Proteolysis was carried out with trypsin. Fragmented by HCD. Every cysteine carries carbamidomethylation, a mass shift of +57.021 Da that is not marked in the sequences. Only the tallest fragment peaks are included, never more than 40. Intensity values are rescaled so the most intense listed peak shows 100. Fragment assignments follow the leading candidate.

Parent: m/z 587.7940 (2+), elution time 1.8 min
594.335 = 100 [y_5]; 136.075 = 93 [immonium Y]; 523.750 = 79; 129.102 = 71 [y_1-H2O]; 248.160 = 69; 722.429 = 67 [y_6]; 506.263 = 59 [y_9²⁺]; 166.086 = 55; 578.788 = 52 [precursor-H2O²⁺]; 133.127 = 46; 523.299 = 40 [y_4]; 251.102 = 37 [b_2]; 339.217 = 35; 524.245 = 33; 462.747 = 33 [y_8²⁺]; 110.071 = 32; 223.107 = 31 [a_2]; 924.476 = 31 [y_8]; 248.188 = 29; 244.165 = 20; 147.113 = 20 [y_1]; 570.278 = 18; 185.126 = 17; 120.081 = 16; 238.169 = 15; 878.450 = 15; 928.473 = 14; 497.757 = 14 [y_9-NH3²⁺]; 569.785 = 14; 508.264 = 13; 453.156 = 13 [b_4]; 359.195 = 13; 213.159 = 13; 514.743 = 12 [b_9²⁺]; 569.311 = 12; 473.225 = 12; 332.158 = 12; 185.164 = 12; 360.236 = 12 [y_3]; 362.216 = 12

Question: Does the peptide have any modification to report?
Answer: No modifications to list.

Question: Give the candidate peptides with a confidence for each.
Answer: {"YSSDKAYGRK": "99%"}

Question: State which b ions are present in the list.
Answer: b2, b4 and b9.